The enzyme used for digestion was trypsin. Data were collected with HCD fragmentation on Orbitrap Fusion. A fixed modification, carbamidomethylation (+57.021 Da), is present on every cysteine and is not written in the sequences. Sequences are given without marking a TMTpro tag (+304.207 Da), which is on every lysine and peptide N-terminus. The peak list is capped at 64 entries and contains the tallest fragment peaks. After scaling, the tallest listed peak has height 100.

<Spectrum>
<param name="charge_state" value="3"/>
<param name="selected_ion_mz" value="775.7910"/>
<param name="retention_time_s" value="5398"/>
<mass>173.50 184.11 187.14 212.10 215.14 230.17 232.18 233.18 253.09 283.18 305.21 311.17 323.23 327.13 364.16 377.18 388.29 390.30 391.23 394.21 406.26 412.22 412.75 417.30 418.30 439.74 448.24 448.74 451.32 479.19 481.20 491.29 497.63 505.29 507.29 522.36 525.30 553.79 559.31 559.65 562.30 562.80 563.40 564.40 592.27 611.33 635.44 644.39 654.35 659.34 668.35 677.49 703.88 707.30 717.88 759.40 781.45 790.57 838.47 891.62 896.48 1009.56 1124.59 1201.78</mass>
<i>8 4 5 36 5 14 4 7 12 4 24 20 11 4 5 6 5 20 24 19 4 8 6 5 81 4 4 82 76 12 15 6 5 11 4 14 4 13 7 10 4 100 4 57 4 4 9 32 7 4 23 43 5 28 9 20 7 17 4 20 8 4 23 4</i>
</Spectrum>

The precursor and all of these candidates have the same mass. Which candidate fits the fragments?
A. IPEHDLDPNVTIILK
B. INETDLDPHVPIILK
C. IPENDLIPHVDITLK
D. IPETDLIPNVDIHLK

Candidate A. In terms of matched b and y ions, the counts are 19 for A, 5 for B, 4 for C and 4 for D.

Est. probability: 99%
Fragment matches: 184.11 -> internal PN-CO | 187.14 -> internal TI-CO | 212.10 -> internal PN | 215.14 -> internal TI | 253.09 -> internal HD | 305.21 -> intact tag | 311.17 -> internal PNV | 327.13 -> internal DPN | 364.16 -> internal PEH | 390.30 -> a1 | 391.23 -> b4^2 | 412.22 -> internal PNVT | 418.30 -> b1 | 439.74 -> b5-H2O^2 | 448.74 -> b5^2 | 451.32 -> y1 | 479.19 -> internal PEHD | 481.20 -> internal HDLD | 505.29 -> b6^2 | 525.30 -> internal PNVTI | 553.79 -> b7-H2O^2 | 562.80 -> b7^2 | 564.40 -> y2 | 592.27 -> internal PEHDL | 611.33 -> b8^2 | 644.39 -> b3 | 659.34 -> b9-H2O^2 | 668.35 -> b9^2 | 677.49 -> y3 | 707.30 -> internal PEHDLD | 717.88 -> b10^2 | 759.40 -> b11-H2O^2 | 781.45 -> b4 | 790.57 -> y4 | 891.62 -> y5 | 896.48 -> b5 | 1009.56 -> b6 | 1124.59 -> b7 | 1201.78 -> y8